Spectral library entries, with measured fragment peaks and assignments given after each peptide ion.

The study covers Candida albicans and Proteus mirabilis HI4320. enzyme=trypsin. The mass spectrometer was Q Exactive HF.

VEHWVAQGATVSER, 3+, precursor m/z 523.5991
[120.0812,327]
[127.0872,85]
[129.0664,152]
[129.1025,961]
[130.0658,112]
[130.0867,773]
[132.0809,75]
[135.0680,80]
[136.0758,213]
[141.0663,84]
[143.1180,123]
[145.0975,144]
[147.0772,91]
[147.1129,798]
[155.0818,100]
[157.0610,99]
[157.0976,105]
[157.1344,105]
[158.0933,153] <y1-NH3>
[159.0764,106]
[159.0921,297] <immonium W>
[169.0972,116]
[171.0769,107]
[173.0925,149]
[173.1287,256]
[175.1195,504] <y1>
[183.1120,190]
[185.0925,135]
[185.1293,73]
[185.1651,617]
[187.1445,999]
[189.0880,159]
[199.0715,154]
[199.1815,112]
[200.1031,74]
[200.1392,69]
[201.1235,270] <a2>
[203.1028,90]
[212.1031,72]
[213.1603,152]
[215.1392,229]
[216.0979,85]
[217.0822,113]
[218.1509,79]
[228.1356,80]
[229.1201,79] <b2>
[238.1196,156]
[240.0976,78]
[243.1368,75]
[244.0937,130]
[246.1814,291]
[248.1609,156]
[262.1530,293]
[267.1150,194]
[302.0837,245]
[303.2128,71]
[319.1113,359]
[331.1110,94]
[345.1280,294]
[357.2137,130]
[359.1088,71]
[366.1786,287] <b3>
[374.1673,85] <y3-NH3>
[391.1940,271] <y3>
[402.1497,141]
[403.2300,120]
[430.1466,169]
[442.2785,830]
[456.1694,100]
[461.2746,100]
[485.2684,77]
[490.2645,269] <y4>
[503.2842,140]
[516.3134,98]
[545.1699,294]
[552.2575,156] <b4>
[590.3244,225]
[591.3094,385] <y5>
[613.3164,84]
[618.3134,87]
[631.3417,146]
[651.3206,98] <b5>
[656.1998,84]
[662.3544,131] <y6>
[672.3654,83]
[673.3699,149]
[674.2088,76]
[701.3508,176] <y7-H2O>
[706.3184,98]
[719.3713,233] <y7>
[727.4087,121]
[758.4166,111]
[760.3871,180]
[776.4161,85]
[786.4566,91]
[819.4012,95]
[833.4395,392]
[874.4659,72]
[932.4800,71]
[933.4717,81]
Probability correct: 0.99